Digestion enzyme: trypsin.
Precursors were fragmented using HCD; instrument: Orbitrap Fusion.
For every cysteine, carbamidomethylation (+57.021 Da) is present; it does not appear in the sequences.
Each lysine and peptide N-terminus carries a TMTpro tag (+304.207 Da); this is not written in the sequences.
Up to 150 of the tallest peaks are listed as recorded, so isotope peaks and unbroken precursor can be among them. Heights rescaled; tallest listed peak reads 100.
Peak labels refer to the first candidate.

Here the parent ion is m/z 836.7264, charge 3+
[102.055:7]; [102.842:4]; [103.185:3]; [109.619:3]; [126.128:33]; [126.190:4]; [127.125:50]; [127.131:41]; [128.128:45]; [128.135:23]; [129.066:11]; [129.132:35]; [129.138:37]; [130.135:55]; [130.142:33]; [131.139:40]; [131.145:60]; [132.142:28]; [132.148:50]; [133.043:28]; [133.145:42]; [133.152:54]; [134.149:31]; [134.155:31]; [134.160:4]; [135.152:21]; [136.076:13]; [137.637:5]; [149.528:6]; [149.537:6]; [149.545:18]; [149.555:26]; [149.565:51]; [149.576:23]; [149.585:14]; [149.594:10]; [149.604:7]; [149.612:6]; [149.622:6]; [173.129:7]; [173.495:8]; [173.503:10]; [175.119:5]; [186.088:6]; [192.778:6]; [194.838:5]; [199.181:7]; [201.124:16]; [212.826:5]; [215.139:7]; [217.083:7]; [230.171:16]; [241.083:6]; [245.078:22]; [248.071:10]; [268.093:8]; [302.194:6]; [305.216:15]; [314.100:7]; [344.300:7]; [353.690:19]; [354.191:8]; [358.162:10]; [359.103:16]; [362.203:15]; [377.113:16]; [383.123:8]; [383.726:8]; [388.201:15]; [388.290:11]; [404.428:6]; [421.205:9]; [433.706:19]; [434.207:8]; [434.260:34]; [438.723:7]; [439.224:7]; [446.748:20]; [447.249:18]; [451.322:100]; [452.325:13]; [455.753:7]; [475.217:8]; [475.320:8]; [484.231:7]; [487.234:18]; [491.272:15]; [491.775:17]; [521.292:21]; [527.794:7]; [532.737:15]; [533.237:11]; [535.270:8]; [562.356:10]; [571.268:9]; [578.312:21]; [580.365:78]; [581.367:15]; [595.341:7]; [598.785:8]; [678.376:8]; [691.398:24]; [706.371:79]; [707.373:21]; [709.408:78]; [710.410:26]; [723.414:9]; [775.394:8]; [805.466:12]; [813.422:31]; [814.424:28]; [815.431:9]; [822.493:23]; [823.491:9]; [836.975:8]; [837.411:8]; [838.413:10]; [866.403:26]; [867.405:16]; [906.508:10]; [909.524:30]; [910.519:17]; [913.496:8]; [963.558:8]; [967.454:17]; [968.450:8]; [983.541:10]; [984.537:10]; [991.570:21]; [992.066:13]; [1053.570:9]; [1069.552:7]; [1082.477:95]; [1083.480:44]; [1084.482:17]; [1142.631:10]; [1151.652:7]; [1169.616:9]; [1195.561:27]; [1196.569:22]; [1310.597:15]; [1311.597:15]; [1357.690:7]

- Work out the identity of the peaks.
    102.06 imm(E)
  126.13 reporter ion
  127.13 reporter ion
  127.13 reporter ion
  128.13 reporter ion
  128.14 reporter ion
  129.13 reporter ion
  129.14 reporter ion
  130.14 reporter ion
  130.14 reporter ion
  131.14 reporter ion
  131.15 reporter ion
  132.14 reporter ion
  132.15 reporter ion
  133.04 imm(C(cam))
  133.15 reporter ion
  133.15 reporter ion
  134.15 reporter ion
  134.16 reporter ion
  134.16 reporter ion
  135.15 reporter ion
  173.13 int. SL-CO
  186.09 int. GQ
  201.12 int. SL
  217.08 int. TD
  245.08 int. DE
  248.07 int. CS
  305.22 intact tag
  358.16 int. IDE
  359.10 int. CTD-H2O
  377.11 int. CTD
  434.26 b1
  446.75 y5-NH3²⁺
  447.25 y5-NH3²⁺ M+1
  451.32 y1
  452.33 y1 M+1
  521.29 b2
  562.36 y2-H2O
  578.31 b3
  580.37 y2
  581.37 y2 M+1
  678.38 a4
  691.40 y3-H2O
  706.37 b4
  707.37 b4 M+1
  709.41 y3
  710.41 y3 M+1
  805.47 y4-NH3
  822.49 y4
  823.49 y4 M+1
  838.41 a5
  866.40 b5
  867.41 b5 M+1
  909.52 y5
  910.52 y5 M+1
  967.45 b6
  968.45 b6 M+1
  1069.55 y6
  1082.48 b7
  1083.48 b7 M+1
  1084.48 b7 M+2
  1195.56 b8
  1196.57 b8 M+1
  1310.60 b9
  1311.60 b9 M+1

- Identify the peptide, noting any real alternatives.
  ESGQCTDIDECSLEEK, 0.99

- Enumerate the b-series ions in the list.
  b1, b2, b3, b4, b5, b6, b7, b8 and b9.

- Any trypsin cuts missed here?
  No, none.

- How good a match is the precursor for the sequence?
  The expected m/z is 836.7290, making the error -3.2 ppm.

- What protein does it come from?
  Protein disulfide isomerase Creld2 (Creld2, Q9CYA0), residues 282 to 297.